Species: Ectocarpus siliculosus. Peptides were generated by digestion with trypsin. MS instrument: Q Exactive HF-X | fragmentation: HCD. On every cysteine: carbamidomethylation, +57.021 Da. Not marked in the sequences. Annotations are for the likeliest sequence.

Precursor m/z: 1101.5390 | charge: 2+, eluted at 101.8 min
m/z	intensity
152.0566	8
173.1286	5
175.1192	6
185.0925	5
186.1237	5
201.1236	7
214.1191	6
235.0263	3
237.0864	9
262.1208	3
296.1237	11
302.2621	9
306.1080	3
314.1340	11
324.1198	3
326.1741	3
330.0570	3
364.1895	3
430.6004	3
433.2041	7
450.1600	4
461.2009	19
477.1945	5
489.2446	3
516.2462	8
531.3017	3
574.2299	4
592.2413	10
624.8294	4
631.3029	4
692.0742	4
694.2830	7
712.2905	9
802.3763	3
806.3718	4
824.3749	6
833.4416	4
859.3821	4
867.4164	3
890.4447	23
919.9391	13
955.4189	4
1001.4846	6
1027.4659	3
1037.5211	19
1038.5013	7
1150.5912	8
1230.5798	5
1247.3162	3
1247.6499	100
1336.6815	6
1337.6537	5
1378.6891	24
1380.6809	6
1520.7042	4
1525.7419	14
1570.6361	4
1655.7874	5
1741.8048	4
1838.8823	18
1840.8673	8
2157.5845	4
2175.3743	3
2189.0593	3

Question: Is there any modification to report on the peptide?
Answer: Yes, deamidation on Q6.

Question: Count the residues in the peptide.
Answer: 20 residues.

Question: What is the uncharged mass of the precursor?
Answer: That works out to 2201.063 Da: (m/z − 1.00728) × 2.

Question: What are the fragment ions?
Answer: a2 (173.1286), y1 (175.1192), int PS (185.0925), b2 (201.1236), int PSQ(deam)-H2O (296.1237), int PSQ(deam) (314.1340), b3 (364.1895), int PSQ(deam)F (461.2009), int YPSQ(deam) (477.1945), y4 (531.3017), int PSQ(deam)FM (592.2413), b7-H2O (806.3718), b7 (824.3749), y8 (833.4416), y9 (890.4447), y17++ (919.9391), b8 (955.4189), y18++ (1001.4846), y10 (1037.5211), y11 (1150.5912), y12 (1247.6499), y13 (1378.6891), y14 (1525.7419), y16 (1741.8048), y17 (1838.8823)

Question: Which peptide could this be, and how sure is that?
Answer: SLYPSQ(deam)FMPIFGGSTGGWLR 95%

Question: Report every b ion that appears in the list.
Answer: b2, b3, b7 and b8.

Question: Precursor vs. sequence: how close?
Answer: Taking 1101.5381 as the calculated m/z, the error equals +0.9 ppm.